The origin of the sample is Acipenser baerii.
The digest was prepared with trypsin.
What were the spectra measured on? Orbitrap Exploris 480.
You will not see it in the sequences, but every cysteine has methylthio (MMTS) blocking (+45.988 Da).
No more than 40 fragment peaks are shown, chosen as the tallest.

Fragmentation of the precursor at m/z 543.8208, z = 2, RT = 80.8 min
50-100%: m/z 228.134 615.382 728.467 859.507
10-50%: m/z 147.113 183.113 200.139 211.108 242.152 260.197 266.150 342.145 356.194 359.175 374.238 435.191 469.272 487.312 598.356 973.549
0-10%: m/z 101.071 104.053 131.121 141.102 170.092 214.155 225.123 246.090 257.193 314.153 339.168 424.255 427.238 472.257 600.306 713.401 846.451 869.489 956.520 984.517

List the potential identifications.
LNMLQINIK
How sure: almost certain, 99%

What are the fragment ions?
* 101.071 = immonium Q
* 104.053 = immonium M
* 147.113 = y1
* 200.139 = a2
* 211.108 = b2-NH3
* 228.134 = b2
* 246.090 = NM internal
* 260.197 = y2
* 342.145 = b3-NH3
* 356.194 = QIN internal
* 359.175 = b3
* 374.238 = y3
* 472.257 = b4
* 598.356 = y5-NH3
* 615.382 = y5
* 713.401 = b6
* 728.467 = y6
* 859.507 = y7
* 956.520 = y8-NH3
* 973.549 = y8